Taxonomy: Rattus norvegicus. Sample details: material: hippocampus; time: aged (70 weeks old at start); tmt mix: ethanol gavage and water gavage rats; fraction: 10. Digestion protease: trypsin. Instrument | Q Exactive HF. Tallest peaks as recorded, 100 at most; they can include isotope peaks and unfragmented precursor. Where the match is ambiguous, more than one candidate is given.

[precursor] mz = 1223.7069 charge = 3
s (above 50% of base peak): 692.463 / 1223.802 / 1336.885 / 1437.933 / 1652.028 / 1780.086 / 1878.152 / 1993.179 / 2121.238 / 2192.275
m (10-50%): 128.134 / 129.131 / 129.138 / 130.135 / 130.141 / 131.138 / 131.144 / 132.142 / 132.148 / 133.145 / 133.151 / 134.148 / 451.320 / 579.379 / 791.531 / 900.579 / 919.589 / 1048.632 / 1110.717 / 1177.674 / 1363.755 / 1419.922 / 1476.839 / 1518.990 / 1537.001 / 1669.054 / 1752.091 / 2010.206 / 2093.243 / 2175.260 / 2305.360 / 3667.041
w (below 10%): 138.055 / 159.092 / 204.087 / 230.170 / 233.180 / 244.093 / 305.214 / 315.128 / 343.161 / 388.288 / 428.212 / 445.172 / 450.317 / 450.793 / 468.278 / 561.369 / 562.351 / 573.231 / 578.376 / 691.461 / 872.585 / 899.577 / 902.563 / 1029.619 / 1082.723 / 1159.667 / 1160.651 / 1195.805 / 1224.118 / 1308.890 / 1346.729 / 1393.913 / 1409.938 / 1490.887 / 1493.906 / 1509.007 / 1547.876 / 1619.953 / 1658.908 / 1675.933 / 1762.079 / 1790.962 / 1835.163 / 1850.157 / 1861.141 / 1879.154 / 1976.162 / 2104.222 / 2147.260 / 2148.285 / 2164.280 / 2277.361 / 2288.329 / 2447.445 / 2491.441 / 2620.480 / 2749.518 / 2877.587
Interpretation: (tmtpro)-YK(tmtpro)PIILTVDQVDQALWEEQVLQK(tmtpro) (confidence 99%)
PTMs: a TMTpro tag on the N-terminus, a TMTpro tag on K2 and a TMTpro tag on K23
Monoisotopic mass: 3668.1011 Da
Intensity explained: 70%
Backbone bonds with an ion: 20 of 22
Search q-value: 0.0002
Protein's organism: Rattus norvegicus
Residues whose order the peaks leave open: P3-I4
Annotated peaks: 451.320: y1 | 579.379: y2 | 692.463: y3 | 791.531: y4 | 919.589: y5 | 1048.632: y6 | 1177.674: y7 | 1363.755: y8 | 1476.839: y9 | 1547.876: y10 | 1675.933: y11 | 1790.962: y12 | 468.278: b1 | 900.579: b2 | 450.793: b2^2+ | 1110.717: b4 | 1336.885: b6 | 1437.933: b7 | 1537.001: b8 | 1652.028: b9 | 1780.086: b10 | 561.369: y2-H2O | 562.351: y2-NH3 | 902.563: y5-NH3 | 1159.667: y7-H2O | 1160.651: y7-NH3 | 1346.729: y8-NH3 | 1658.908: y11-NH3 | 1419.922: b7-H2O | 1518.990: b8-H2O | 1762.079: b10-H2O | 1861.141: b11-H2O | 1976.162: b12-H2O | 2104.222: b13-H2O | 2175.260: b14-H2O | 872.585: a2 | 1082.723: a4 | 1308.890: a6 | 1409.938: a7 | 1509.007: a8 | 1752.091: a10 | 244.093: int DQ | 315.128: int DQA | 343.161: int VDQ | 428.212: int DQAL | 445.172: int WEE | 573.231: int WEEQ | 159.092: imm W | 305.214: intact tag | 128.134: reporter ion | 129.131: reporter ion | 129.138: reporter ion | 130.135: reporter ion | 130.141: reporter ion | 131.138: reporter ion | 131.144: reporter ion | 132.142: reporter ion | 132.148: reporter ion | 133.145: reporter ion | 133.151: reporter ion | 134.148: reporter ion